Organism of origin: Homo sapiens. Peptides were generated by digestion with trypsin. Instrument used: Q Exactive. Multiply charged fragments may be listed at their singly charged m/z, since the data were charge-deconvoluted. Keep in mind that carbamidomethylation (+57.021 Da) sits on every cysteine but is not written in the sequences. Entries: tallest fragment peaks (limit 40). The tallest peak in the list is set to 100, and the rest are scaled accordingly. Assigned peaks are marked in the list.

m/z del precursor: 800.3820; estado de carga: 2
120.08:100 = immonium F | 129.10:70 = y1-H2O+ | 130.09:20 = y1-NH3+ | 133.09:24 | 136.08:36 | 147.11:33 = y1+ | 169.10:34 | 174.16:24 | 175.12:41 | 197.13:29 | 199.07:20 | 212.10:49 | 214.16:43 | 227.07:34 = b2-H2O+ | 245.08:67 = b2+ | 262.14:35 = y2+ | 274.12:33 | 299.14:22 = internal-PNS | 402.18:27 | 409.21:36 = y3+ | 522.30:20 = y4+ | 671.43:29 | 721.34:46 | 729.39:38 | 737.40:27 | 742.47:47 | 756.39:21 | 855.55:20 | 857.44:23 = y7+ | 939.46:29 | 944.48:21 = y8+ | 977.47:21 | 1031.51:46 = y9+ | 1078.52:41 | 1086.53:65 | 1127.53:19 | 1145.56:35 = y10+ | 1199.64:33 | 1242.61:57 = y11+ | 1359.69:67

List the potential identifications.
EDLPNSSTSFLFDK 99%

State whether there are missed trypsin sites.
None.

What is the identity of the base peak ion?
The ion at m/z 120.08 is immonium F, corresponding to the immonium ion of phenylalanine.